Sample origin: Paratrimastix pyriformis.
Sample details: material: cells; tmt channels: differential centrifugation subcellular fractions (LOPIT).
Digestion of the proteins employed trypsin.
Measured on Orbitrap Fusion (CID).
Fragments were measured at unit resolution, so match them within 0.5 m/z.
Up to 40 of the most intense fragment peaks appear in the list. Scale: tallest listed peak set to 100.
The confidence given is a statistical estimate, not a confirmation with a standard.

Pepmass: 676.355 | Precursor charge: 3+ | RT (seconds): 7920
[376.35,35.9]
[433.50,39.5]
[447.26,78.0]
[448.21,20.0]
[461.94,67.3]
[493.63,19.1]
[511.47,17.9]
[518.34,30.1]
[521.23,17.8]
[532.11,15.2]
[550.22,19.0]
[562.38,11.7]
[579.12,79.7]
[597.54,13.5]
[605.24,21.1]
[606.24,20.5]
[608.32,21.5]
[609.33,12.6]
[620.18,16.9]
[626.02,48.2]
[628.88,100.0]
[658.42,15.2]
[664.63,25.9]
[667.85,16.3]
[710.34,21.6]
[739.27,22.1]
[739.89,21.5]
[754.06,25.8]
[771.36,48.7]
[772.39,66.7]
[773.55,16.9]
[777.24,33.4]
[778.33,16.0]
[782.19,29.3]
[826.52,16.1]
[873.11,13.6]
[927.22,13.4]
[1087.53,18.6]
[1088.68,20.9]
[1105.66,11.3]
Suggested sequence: [Acetyl]-MQTFQVGATVGPYSAAK[TMT6plex]
Certainty: almost certain
Runners-up: none
Explained intensity: 45%; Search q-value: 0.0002; Protein match: RidA family protein (PAPYR_7862, A0ABQ8UC34); Residues: 1-17; Observed mass: 2026.043 Da; Order not fixed by the main ion series: M1-F4, Q5-V6, A8-T9, P12-Y13
Explained peaks: 376.35 -> y1, 447.26 -> y2, 518.34 -> y3, 605.24 -> y4, 433.50 -> y6++, 461.94 -> y7++, 511.47 -> y8++, 597.54 -> y10++, 626.02 -> y11++, 739.27 -> y13++, 550.22 -> b4, 777.24 -> b6, 826.52 -> b16++, 532.11 -> b4-H2O, 1087.53 -> b10-H2O, 1105.66 -> b10 or y9-NH3, 448.21 -> y2 13C, 778.33 -> b6 13C